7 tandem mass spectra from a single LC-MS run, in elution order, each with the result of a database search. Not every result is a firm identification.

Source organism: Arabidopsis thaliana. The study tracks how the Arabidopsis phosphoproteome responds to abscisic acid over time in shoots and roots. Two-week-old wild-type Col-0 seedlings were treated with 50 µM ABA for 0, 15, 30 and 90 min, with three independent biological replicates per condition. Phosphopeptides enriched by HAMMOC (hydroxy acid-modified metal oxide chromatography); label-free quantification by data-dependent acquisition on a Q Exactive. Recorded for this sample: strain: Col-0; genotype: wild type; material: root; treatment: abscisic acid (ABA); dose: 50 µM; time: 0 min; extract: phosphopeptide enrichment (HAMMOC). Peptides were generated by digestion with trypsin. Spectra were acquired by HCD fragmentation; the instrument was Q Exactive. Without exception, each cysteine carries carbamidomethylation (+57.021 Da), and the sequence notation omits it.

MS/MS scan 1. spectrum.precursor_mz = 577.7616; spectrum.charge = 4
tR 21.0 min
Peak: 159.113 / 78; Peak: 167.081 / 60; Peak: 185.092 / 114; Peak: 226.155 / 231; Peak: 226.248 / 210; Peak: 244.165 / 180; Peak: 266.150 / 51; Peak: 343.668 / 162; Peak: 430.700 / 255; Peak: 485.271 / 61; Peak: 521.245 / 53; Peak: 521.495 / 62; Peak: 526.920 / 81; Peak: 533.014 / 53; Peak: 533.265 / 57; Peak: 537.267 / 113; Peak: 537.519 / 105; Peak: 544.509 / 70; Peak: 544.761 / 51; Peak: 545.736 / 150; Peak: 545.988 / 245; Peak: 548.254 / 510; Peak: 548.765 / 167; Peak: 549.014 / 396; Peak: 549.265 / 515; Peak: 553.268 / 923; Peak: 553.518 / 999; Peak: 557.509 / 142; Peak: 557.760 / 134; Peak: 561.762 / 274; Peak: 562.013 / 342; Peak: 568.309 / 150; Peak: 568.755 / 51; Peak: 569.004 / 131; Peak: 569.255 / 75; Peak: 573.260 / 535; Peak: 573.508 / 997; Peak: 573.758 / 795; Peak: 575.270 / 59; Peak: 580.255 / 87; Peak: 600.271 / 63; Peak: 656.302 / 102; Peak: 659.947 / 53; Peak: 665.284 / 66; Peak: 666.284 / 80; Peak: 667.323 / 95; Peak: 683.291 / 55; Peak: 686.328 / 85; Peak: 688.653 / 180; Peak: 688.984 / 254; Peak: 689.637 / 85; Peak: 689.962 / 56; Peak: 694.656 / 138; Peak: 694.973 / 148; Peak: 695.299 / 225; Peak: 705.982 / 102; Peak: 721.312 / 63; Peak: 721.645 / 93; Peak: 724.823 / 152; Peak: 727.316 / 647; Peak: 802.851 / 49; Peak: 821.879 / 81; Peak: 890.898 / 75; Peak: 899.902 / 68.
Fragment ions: 244.165 (y2 +PK), 549.265 (y5 +SM(+15.99)A), 686.328 (y6 +H), 343.668 (y6^2), 430.700 (y8^2 +SS), 580.255 (y11^2 +PSD), 821.879 (y15^2), 548.254 (y15^3), 727.316 (y20^3), 545.736 (y20^4), 226.155 (b2 +KP), 666.284 (b6), 575.270 (b10^2), 724.823 (b13^2 +PSD), 665.284 (b18^3), 721.312 (b20^3 +AP), 485.271 (y5-CH4SO), 899.902 (y17-H3PO4^2), 568.309 (b6-H3PO4), 802.851 (b15-H2O^2), 553.268 (p-H3PO4^4), 561.762 (p-CH4SO^4), 573.260 (p-H2O^4), 573.508 (p-NH3^4), 167.081 (internal PS-H2O), 185.092 (internal PS), 545.988 (y20^4 M+1), 553.518 (p-H3PO4^4 M+1), 562.013 (p-CH4SO^4 M+1), 573.758 (p-NH3^4 M+1), 721.645 (b20^3 M+1)
Top candidate: KPSVSS(+79.97)PTREPSDSSHSM(+15.99)APK - tentative, 55%; else KPSVS(+79.97)SPTREPSDSSHSM(+15.99)APK - doubtful, 25%; else KPS(+79.97)VSSPTREPSDSSHSM(+15.99)APK - doubtful, 15%

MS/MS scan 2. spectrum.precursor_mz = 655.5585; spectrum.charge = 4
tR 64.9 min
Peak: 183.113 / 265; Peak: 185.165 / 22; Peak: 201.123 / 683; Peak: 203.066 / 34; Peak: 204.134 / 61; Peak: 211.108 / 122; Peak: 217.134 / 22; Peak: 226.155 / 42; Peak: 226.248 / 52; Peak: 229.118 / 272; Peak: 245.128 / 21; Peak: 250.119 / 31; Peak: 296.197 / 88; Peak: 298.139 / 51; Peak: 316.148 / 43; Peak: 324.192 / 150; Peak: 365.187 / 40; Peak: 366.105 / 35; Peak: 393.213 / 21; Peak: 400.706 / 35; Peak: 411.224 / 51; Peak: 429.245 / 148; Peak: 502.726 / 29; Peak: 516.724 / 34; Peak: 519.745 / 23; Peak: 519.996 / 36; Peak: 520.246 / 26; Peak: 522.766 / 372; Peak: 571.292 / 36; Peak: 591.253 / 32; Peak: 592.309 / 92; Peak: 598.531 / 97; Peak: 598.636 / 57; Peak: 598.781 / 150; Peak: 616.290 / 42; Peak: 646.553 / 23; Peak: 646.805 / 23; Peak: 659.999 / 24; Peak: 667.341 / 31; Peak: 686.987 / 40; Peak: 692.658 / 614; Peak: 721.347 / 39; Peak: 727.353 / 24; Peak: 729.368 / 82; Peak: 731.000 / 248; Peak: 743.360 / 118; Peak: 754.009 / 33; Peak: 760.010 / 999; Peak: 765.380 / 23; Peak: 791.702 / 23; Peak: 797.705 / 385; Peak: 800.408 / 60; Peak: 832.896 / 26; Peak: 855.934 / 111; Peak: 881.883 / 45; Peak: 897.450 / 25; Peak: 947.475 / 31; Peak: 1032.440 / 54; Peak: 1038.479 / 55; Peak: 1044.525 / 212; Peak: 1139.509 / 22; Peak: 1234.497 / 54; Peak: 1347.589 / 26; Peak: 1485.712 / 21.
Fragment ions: 204.134 (y2 +GK), 429.245 (y4 +PQ), 592.309 (y5 +Y), 729.368 (y6 +H), 365.187 (y6^2), 800.408 (y7 +A), 400.706 (y7^2), 947.475 (y8 +F), 1044.525 (y9 +P), 522.766 (y9^2), 1485.712 (y13), 743.360 (y13^2), 855.934 (y15^2 +PK), 1038.479 (y18^2 +PST(+79.97)), 692.658 (y18^3), 1139.509 (y20^2 +SD), 760.010 (y20^3), 797.705 (y21^3 +I), 598.531 (y21^4), 229.118 (b2 +EV), 616.290 (b11^2), 731.000 (b19^3), 897.450 (y16-H3PO4^2), 211.108 (b2-H2O), 324.192 (b3-H2O), 411.224 (b4-H2O), 201.123 (a2), 203.066 (internal SD), 217.134 (internal PF-CO), 226.155 (internal PK), 245.128 (internal PF), 298.139 (internal ISD-H2O), 316.148 (internal ISD), 366.105 (internal PST(+79.97)), 591.253 (internal PST(+79.97)PK), 667.341 (internal PKPNTE), 598.781 (y21^4 M+1)
Top candidate: EVISDPST(+79.97)PKPNTEPFAHYPQGK - fairly confident, 90%; else EVISDPS(+79.97)TPKPNTEPFAHYPQGK - doubtful, 5%
Precursor mass error: -0.2 ppm
Intensity explained: 83%
Bond coverage: 13 of 22
Taxon: Arabidopsis thaliana

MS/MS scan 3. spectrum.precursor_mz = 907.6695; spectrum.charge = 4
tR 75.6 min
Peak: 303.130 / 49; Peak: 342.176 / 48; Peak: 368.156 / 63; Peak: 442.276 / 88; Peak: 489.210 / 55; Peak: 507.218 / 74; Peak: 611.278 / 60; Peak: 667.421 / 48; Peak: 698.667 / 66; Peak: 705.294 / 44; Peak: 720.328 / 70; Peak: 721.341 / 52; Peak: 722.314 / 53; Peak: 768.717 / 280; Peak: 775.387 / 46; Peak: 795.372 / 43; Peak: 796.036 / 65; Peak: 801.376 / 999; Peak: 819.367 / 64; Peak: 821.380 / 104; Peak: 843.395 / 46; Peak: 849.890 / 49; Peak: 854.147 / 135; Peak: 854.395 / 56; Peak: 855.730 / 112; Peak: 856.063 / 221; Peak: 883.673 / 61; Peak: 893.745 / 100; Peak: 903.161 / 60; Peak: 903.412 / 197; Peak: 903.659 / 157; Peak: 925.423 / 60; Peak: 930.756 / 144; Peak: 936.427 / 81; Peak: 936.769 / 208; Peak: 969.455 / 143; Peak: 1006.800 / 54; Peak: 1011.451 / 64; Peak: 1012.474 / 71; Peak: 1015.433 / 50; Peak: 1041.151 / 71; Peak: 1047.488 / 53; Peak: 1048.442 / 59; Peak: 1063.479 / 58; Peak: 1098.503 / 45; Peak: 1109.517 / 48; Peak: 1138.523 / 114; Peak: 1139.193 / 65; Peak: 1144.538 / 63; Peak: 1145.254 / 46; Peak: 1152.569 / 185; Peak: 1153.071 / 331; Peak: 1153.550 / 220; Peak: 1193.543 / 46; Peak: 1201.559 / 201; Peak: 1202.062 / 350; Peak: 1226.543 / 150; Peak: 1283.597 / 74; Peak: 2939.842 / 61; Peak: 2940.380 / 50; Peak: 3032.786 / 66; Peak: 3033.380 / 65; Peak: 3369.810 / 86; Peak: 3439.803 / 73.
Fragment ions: 442.276 (y4), 667.421 (y6 +PK), 1201.559 (y22^2), 801.376 (y22^3), 855.730 (y23^3 +Y), 893.745 (y24^3 +N), 936.427 (y25^3 +Q), 969.455 (y26^3 +V), 1041.151 (y28^3 +SQ), 303.130 (b3 +SQS), 507.218 (b5 +GF), 722.314 (b7 +SQ), 821.380 (b8 +V), 1063.479 (b10 +QN), 1226.543 (b11 +Y), 1152.569 (y22-H3PO4^2), 489.210 (b5-H2O), 903.161 (p-H2O^4), 903.412 (p-NH3^4), 342.176 (internal VQN), 856.063 (y23^3 M+1), 903.659 (p-NH3^4 M+1), 936.769 (y25^3 M+1), 1153.071 (y22-H3PO4^2 M+1), 1202.062 (y22^2 M+1)
Top candidate: SQSGFSQVQNYPPDSDNSRPPGFETAS(+79.97)PKPGIR - leaning, 70%; else SQSGFSQVQNYPPDS(+79.97)DNSRPPGFETASPKPGIR - doubtful, 10%; else SQSGFSQVQNYPPDSDNSRPPGFET(+79.97)ASPKPGIR - doubtful, 5%; else SQSGFSQVQNYPPDSDNS(+79.97)RPPGFETASPKPGIR - doubtful, 5%

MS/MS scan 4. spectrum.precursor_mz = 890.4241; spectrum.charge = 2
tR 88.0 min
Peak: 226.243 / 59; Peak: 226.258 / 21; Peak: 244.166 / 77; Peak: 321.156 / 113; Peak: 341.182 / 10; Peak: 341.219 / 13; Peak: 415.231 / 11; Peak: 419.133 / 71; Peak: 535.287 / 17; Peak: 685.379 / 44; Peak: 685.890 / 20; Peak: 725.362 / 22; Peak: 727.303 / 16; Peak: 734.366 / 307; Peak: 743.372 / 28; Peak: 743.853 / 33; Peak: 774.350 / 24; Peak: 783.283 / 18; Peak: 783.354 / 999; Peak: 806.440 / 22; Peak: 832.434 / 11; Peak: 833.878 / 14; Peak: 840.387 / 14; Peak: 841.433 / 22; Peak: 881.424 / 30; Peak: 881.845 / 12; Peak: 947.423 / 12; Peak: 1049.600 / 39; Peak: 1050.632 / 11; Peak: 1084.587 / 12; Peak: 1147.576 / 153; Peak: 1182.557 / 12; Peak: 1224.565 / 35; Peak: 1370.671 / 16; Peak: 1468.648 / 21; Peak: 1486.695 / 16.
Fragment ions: 244.166 (y2 +PK), 727.303 (y7), 840.387 (y8 +L), 1147.576 (y11 +PPI), 1468.648 (y14 +PGS(+79.97)), 783.354 (y15^2 +P), 833.878 (y16^2 +T), 1049.600 (y11-H3PO4), 1370.671 (y14-H3PO4), 734.366 (y15-H3PO4^2), 774.350 (y15-H2O^2), 535.287 (b6-H3PO4), 841.433 (p-H3PO4^2), 419.133 (internal PPGS(+79.97))
Top candidate: LTPPGS(+79.97)PPILSASGT(+79.97)PK - tentative, 50%; else LTPPGS(+79.97)PPILSAS(+79.97)GTPK - doubtful, 25%; else LTPPGS(+79.97)PPILS(+79.97)ASGTPK - doubtful, 15%

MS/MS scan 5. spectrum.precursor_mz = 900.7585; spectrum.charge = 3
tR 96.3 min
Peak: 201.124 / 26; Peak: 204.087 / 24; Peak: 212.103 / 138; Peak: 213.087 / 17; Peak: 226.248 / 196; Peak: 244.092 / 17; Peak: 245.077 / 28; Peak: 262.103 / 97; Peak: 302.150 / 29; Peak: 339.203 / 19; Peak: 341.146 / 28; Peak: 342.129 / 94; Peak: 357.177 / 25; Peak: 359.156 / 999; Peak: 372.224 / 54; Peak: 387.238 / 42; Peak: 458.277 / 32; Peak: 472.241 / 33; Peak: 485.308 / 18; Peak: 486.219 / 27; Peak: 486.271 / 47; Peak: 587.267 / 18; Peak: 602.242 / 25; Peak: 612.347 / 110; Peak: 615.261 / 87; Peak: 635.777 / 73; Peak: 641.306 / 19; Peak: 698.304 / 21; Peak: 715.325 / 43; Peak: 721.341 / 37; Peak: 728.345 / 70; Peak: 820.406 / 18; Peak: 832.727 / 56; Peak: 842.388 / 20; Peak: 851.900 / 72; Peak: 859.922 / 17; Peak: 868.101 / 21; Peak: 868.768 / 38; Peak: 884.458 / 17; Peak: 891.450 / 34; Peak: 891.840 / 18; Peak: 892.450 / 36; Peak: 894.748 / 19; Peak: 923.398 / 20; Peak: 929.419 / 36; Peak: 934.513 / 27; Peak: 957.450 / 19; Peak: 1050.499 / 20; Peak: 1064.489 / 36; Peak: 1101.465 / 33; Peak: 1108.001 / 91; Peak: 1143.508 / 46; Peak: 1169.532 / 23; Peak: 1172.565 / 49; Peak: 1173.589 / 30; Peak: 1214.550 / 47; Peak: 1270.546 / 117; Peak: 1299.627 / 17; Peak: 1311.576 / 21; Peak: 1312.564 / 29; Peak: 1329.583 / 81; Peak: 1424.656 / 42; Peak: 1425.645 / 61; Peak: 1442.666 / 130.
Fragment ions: 612.347 (y5), 923.398 (y8 +GSS(+79.97)), 1270.546 (y11 +PSY), 635.777 (y11^2), 1064.489 (y19^2), 1108.001 (y20^2 +S), 1143.508 (y21^2 +A), 832.727 (y23^3 +PL), 302.150 (b3 +FGP), 486.271 (b5 +LA), 1172.565 (y11-H3PO4), 1299.627 (b13-H2O), 458.277 (a5), 868.101 (p-H3PO4^3), 894.748 (p-H2O^3)
Top candidate: FGPLASGLENETTLPSYGSS(+79.97)PPRDK - leaning, 75%; else FGPLASGLENETTLPSYGS(+79.97)SPPRDK - doubtful, 10%
Probable co-eluting peptide: DLQEEINSGDIDIPNE (2+, m/z 900.91): 262.103 (y2), 357.177 (b3), 359.156 (y3), 472.241 (y4), 486.219 (b4), 587.267 (y5), 615.261 (b5), 728.345 (b6), 842.388 (b7), 929.419 (b8), 1101.465 (b10), 1214.550 (b11), 1329.583 (b12), 1442.666 (b13)

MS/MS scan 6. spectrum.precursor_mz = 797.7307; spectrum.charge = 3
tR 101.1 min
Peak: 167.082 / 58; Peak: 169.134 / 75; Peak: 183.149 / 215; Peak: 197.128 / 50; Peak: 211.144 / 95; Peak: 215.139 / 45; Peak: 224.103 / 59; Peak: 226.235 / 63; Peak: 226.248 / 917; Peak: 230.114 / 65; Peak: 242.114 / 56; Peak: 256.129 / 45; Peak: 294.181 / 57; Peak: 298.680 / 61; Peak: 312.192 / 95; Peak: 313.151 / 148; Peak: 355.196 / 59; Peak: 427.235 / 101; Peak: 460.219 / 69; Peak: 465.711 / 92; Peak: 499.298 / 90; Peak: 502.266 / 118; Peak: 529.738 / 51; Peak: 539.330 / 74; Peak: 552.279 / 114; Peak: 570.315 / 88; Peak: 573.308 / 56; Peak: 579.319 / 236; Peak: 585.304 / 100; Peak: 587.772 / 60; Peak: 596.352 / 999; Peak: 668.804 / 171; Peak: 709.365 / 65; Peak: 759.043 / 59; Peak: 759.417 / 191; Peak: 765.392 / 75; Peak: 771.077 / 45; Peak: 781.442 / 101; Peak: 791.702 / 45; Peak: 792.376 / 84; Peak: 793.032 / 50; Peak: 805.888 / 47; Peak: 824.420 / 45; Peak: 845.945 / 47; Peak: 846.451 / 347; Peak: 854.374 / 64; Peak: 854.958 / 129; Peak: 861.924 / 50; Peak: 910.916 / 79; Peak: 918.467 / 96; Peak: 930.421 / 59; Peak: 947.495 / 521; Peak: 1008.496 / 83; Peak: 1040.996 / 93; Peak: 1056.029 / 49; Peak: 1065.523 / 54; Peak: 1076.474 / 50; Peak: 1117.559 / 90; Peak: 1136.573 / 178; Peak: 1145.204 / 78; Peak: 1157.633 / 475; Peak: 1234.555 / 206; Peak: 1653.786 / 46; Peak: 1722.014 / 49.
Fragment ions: 499.298 (y4), 596.352 (y5 +P), 298.680 (y5^2), 759.417 (y6 +Y), 846.451 (y7 +S), 947.495 (y8 +T), 1157.633 (y10 +PL), 579.319 (y10^2), 854.958 (y15^2), 256.129 (b3 +SAP), 355.196 (b4 +V), 502.266 (b5 +F), 1234.555 (b11), 570.315 (y10-H2O^2), 845.945 (y15-H2O^2), 585.304 (b6-H3PO4), 1136.573 (b11-H3PO4), 169.134 (internal PV-CO), 183.149 (internal PL-CO), 197.128 (internal PV), 211.144 (internal PL), 215.139 (internal LT), 230.114 (internal QT), 294.181 (internal PLT-H2O), 312.192 (internal PLT), 552.279 (internal PPQTQ)
Top candidate: SAPVFT(+79.97)PPQTQPLTSYPPNLR - fairly confident, 95%
Precursor mass error: +1.3 ppm
Intensity explained: 57%
Bond coverage: 10 of 20
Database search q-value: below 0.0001

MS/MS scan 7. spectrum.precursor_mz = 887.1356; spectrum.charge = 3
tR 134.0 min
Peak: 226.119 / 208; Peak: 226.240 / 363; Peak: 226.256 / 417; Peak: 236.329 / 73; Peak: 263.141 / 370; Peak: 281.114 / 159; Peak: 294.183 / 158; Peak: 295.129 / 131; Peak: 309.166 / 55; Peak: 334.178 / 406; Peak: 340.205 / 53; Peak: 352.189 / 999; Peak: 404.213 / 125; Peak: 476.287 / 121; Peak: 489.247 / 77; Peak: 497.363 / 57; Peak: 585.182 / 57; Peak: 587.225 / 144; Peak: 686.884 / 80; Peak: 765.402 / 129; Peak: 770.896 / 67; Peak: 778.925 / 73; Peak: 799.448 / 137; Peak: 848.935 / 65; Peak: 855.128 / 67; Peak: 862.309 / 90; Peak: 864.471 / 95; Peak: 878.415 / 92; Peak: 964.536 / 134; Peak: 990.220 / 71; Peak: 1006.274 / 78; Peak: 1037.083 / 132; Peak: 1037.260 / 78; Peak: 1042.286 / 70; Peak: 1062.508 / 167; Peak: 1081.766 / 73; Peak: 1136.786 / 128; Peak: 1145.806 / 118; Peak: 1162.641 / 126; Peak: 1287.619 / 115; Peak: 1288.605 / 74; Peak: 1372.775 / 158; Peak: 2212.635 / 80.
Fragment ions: 765.402 (y7), 864.471 (y8 +V), 1162.641 (y11 +QAV), 1372.775 (y13 +PI), 799.448 (y15^2 +PQ), 1037.083 (y20^2), 587.225 (b5), 1062.508 (b10), 1287.619 (b12 +PQ), 489.247 (b5-H3PO4), 964.536 (b10-H3PO4), 476.287 (internal PPAPL)
Top candidate: S(+79.97)PPPQPPAPLPQPIQAVVSTLDTTK - fairly confident, 90%
Precursor mass error: +6.8 ppm
Intensity explained: 24%
Bond coverage: 6 of 24
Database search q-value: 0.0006